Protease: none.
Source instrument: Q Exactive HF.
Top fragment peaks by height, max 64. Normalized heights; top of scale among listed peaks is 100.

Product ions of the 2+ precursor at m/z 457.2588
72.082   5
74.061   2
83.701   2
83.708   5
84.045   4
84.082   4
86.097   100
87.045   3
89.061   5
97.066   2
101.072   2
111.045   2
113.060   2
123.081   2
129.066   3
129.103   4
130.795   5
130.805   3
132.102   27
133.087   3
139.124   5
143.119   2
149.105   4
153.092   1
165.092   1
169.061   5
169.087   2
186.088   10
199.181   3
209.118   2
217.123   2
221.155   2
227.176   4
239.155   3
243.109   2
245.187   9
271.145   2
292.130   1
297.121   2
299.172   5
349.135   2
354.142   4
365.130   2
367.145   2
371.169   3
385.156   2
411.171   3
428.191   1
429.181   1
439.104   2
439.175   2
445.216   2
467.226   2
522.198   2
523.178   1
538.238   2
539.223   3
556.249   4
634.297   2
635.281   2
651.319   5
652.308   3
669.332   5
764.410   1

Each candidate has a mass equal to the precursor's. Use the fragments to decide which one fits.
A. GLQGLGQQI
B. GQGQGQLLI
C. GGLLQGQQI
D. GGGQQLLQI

GQGQGQLLI, choice B.

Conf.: 0.99
What each peak is: immonium Q-NH3 (84.045), immonium L/I (86.097), immonium Q (101.072), y1 (132.102), b2-NH3 (169.061), b2 (186.088), y2-H2O (227.176), b3 (243.109), y2 (245.187), internal-GQL (299.172), b4-NH3 (354.142), b4 (371.169), b5 (428.191), b6-H2O (538.238), b6-NH3 (539.223), b6 (556.249), b7-H2O (651.319), b7-NH3 (652.308), b7 (669.332), b8-H2O (764.410)